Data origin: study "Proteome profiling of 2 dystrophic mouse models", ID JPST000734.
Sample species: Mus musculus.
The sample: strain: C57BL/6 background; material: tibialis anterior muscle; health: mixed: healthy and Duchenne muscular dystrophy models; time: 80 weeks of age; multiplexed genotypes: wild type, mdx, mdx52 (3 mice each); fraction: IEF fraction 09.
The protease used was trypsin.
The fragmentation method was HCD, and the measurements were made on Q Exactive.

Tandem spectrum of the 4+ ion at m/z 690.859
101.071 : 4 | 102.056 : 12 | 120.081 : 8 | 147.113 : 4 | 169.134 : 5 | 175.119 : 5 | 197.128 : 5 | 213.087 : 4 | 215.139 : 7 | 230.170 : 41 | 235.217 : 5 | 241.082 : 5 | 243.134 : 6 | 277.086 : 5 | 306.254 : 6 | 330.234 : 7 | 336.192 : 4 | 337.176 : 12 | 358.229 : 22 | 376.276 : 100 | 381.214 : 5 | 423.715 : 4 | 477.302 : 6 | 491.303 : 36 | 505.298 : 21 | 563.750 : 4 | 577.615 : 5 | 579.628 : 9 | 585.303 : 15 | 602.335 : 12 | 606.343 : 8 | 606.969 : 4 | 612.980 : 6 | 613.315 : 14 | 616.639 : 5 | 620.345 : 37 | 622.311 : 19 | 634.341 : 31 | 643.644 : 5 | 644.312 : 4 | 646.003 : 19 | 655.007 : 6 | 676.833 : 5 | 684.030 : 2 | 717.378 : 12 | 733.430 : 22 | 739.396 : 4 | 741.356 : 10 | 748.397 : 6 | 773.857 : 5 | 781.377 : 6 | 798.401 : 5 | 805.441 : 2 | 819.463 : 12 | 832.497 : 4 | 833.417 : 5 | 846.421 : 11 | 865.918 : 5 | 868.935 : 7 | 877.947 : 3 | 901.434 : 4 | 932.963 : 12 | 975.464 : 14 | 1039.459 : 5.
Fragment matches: 376.276 is y1 | 230.170 is cleaved tag | 620.345 is y3 | 491.303 is y2 | 634.341 is b3 | 358.229 is b1 | 733.430 is y4 | 505.298 is b2 | 975.464 is b6-CH4SO | 102.056 is imm E | 602.335 is y3-H2O | 717.378 is b4-CH4SO | 846.421 is b5-CH4SO | 120.081 is imm F | 606.343 is a3 | 215.139 is int EL-CO | 330.234 is a1 | 748.397 is y11^2 | 243.134 is int EL | 781.377 is b4 | 477.302 is a2 | 277.086 is int EM(ox) | 1039.459 is b6 | 101.071 is imm Q | 832.497 is y5 | 739.396 is y11-H2O^2
ID: (tmt)-QFEM(ox)EELILELAAQVLEDK(tmt) + a calcium ion in place of two protons (+37.947 Da) (site open), 90%
Protein match: Calsequestrin-1 (Casq1, O09165)